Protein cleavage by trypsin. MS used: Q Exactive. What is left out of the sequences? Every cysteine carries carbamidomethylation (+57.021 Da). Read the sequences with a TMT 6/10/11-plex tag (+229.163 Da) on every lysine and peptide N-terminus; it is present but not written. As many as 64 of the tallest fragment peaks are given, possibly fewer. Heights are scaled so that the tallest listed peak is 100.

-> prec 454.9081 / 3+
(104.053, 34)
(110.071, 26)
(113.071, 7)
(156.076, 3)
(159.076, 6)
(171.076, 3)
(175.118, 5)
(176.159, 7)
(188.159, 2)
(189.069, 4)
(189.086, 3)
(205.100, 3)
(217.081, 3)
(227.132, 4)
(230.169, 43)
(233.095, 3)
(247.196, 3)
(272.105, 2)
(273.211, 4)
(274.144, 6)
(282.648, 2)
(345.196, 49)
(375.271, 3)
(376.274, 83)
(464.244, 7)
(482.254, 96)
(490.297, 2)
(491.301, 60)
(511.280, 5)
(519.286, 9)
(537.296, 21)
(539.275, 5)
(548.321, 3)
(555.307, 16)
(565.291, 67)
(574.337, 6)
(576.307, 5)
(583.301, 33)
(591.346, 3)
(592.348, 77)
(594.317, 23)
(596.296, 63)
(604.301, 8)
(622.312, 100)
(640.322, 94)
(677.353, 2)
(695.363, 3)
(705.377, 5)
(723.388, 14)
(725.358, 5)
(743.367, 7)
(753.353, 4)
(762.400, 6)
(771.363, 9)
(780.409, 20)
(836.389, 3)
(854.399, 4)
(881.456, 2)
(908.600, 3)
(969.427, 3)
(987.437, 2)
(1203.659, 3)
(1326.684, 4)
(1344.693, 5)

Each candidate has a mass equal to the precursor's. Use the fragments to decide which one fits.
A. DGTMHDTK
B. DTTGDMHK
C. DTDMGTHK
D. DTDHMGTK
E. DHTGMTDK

E

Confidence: 0.99
Peak identities: y1 at 376.274, y2 at 491.301, y3 at 592.348, y4 at 723.388, y5 at 780.409, y6 at 881.456, b1 at 345.196, b2 at 482.254, b3 at 583.301, b4 at 640.322, b5 at 771.363, b7 at 987.437, y3-H2O at 574.337, y4-H2O at 705.377, y5-H2O at 762.400, b2-H2O at 464.244, b3-H2O at 565.291, b4-H2O at 622.312, b5-H2O at 753.353, b6-H2O at 854.399, b7-H2O at 969.427, a3 at 555.307, a5 at 743.367, int. TG at 159.076, int. GM at 189.069, int. TD-CO at 189.086, int. MT-CO at 205.100, int. TD at 217.081, int. MT at 233.095, imm(M) at 104.053, imm(H) at 110.071, tag ion at 230.169